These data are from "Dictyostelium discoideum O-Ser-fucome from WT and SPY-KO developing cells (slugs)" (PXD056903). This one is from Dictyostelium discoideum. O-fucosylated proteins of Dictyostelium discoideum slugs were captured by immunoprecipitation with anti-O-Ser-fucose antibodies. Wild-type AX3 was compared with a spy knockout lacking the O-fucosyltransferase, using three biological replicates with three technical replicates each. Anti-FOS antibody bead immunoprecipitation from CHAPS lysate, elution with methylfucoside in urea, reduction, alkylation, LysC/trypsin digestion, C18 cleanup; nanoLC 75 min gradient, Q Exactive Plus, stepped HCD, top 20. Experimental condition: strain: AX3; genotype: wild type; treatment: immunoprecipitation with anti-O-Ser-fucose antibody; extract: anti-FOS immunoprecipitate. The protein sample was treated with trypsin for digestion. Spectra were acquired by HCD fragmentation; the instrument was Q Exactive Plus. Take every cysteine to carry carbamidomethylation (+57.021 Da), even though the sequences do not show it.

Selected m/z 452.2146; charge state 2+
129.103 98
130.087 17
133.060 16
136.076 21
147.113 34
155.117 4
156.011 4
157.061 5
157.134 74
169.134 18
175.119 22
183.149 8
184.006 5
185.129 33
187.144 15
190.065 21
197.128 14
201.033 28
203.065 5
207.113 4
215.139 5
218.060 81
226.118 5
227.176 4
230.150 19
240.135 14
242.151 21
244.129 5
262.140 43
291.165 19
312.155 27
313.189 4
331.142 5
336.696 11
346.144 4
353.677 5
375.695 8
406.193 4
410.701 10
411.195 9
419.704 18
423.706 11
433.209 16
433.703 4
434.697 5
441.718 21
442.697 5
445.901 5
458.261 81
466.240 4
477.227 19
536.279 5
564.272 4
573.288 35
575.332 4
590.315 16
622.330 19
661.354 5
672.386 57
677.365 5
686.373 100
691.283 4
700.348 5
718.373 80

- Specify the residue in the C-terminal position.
  K = lysine.

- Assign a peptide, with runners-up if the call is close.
  1) GCLDPVDK (0.99)

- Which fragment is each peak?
  y1-H2O	129.103
y1-NH3	130.087
y1	147.113
a2	190.065
b2	218.060
y2-H2O	244.129
y2	262.140
internal DPV	312.155
b3	331.142
y7 2+	423.706
y4	458.261
y5	573.288
y6	686.373